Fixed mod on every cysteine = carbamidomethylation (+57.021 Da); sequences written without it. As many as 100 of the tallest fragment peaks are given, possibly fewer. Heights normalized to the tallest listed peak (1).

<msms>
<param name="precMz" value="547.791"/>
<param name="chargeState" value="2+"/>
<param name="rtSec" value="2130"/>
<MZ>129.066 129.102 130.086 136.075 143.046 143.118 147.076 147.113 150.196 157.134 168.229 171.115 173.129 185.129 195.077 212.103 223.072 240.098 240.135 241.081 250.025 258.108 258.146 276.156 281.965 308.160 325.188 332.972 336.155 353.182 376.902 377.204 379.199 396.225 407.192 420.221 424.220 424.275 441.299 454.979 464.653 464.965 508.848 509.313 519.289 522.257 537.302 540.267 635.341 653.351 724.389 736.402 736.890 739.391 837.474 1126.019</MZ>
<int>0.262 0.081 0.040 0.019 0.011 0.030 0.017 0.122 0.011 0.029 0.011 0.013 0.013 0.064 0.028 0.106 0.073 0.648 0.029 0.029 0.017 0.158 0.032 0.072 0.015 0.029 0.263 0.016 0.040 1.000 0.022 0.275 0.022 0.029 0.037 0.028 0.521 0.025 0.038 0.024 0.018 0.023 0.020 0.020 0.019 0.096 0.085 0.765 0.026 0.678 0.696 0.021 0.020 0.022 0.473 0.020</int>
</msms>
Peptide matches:
* Q(deam)QLALYTEK 90%
* QQ(deam)LALYTEK 5%
Positional isomers that this scan does not fully resolve.
Modifications: deamidation on Q1
Formula: C49H79N11O17
Theoretical neutral mass: 1093.5655 Da
Explained intensity: 81%
Bond coverage: 7 of 8
Protein match: Alpha-taxilin (TXLNA, P40222)
Residues: 385-393
Protein's organism: Homo sapiens
Order not fixed by the main ion series: Q1-Q2
Assignments (top candidate): 353.182 b3-18; 540.267 y4; 724.389 y6; 653.351 y5; 240.098 b2-18; 424.220 b4-18; 837.474 y7; 377.204 y3; 258.108 b2; 147.113 y1; 522.257 y4-18; 537.302 b5-18; 129.102 y1-18; 276.156 y2; 185.129 int LA; 130.086 y1-17; 258.146 y2-18; 157.134 int LA-28; 241.081 b2-17; 635.341 y5-18; 136.075 imm Y

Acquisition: This sample is of Homo sapiens origin. The proteins had been digested by trypsin. Fragmentation | HCD.